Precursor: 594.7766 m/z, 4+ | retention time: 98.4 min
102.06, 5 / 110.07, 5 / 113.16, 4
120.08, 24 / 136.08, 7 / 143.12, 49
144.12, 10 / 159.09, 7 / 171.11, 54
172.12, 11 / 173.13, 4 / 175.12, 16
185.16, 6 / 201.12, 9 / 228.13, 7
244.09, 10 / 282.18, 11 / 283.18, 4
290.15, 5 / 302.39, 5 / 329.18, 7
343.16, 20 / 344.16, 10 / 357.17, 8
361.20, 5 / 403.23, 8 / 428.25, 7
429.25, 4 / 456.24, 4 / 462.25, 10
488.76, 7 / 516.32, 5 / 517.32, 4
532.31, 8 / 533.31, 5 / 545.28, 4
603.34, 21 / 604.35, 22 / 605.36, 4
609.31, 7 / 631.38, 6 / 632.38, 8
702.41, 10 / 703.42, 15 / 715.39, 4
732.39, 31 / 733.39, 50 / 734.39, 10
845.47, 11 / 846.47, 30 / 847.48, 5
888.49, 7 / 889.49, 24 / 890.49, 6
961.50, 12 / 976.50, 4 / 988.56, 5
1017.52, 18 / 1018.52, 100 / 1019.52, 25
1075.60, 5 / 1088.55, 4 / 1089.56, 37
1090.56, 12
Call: no peptide assigned

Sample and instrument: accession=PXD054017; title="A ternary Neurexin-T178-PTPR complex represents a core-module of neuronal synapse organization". Organisms in this study: Mus musculus and Rattus norvegicus. Conditions of this sample: material: brain membrane fraction; treatment: none (input membranes); method: Q Exactive HF-X, HCD top25. Proteins were proteolysed with trypsin. The technique used to fragment the peptides was HCD. Fragment masses are of low resolution, good to about 0.5 m/z.